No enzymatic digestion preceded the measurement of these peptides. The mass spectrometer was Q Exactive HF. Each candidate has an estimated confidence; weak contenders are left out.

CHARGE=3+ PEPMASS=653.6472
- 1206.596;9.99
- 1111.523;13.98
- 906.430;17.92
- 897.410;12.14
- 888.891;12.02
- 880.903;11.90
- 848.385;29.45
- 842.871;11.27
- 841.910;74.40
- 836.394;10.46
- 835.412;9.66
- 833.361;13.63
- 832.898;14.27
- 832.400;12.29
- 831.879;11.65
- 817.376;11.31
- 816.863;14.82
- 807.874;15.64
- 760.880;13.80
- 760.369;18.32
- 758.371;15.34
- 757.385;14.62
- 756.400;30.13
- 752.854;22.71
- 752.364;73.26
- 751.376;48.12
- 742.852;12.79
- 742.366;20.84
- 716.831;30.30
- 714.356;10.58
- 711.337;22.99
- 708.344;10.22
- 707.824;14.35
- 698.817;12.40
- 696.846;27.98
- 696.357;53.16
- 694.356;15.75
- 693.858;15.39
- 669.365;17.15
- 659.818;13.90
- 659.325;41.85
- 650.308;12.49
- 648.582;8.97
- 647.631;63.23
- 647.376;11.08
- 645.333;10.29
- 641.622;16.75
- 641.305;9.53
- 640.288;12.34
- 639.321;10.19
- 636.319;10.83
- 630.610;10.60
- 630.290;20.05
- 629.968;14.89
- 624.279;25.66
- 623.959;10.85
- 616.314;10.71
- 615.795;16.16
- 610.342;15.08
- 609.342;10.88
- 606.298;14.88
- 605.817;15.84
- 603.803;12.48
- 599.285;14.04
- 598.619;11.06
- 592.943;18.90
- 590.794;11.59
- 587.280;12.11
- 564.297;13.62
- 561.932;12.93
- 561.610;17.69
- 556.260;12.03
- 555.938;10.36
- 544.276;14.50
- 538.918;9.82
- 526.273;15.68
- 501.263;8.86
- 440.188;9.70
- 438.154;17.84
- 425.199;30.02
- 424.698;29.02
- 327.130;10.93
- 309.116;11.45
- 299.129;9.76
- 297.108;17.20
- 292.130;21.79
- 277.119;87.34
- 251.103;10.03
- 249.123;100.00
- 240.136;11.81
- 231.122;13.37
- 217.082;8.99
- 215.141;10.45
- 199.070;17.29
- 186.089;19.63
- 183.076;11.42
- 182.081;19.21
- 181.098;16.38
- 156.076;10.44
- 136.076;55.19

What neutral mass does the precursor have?
First m/z − 1.00728, then × 3: 1957.920 Da.

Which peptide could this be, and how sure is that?
FEYQGKTEKHASQKDY
Probability correct: 99%
Also possible: none

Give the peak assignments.
136.076,immonium Y
182.081,y1
186.089,int. QG
249.123,a2
277.119,b2
292.130,int. YQ
297.108,y2
424.698,y7^2
425.199,y3
440.188,b3
544.276,y9-H2O^2
556.260,b9^2
561.610,y14^3
603.803,y10^2
615.795,b10-H2O^2
616.314,b10-NH3^2
640.288,y5
647.631,p-H2O^3
659.325,y11-NH3^2
659.818,y11-NH3^2+i
696.357,y12^2
711.337,y6
751.376,y13-H2O^2
760.369,y13^2
760.880,y13^2+i
832.898,y14-H2O^2
836.394,b7-H2O
841.910,y14^2
848.385,y7
880.903,b15-NH3^2
897.410,y15-H2O^2
906.430,y15^2
1111.523,b9
1206.596,y10